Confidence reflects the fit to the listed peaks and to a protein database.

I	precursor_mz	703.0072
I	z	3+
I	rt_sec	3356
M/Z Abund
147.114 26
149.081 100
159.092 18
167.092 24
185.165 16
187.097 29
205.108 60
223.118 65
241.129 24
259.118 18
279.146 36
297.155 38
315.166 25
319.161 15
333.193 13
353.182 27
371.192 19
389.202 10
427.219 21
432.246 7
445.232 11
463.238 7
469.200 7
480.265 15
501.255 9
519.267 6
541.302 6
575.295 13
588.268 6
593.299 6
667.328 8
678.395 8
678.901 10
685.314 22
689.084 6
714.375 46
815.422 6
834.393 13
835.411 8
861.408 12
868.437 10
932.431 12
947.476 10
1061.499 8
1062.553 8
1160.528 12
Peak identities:
147.114: y1
159.092: W immonium
333.193: y2
463.238: y3-NH3
480.265: y3
588.268: b5-H2O
714.375: y5
815.422: y13++
834.393: b7
861.408: y6
932.431: y7
947.476: b8
1160.528: y9
Potential peptides:
* FSNEKDLLNNAM(ox)PHFWK, 99%
Mods: oxidation on M12 | Calculated monoisotopic mass: 2105.9993 Da | Backbone bonds with an ion: 9 of 16 | From protein: Elongation factor 1-gamma, putative (PF3D7_1338300, A0A5K1K967) | Observed mass: 2106.000 Da | Order not shown by the fragments: F1-E4, K5-L7, P13-H14

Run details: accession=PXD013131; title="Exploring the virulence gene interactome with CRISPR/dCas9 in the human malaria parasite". Sample species: Plasmodium falciparum 3D7. The sample: strain: 3D7. Proteolysis: trypsin. MS2 spectra: HCD, acquired on Q Exactive HF-X.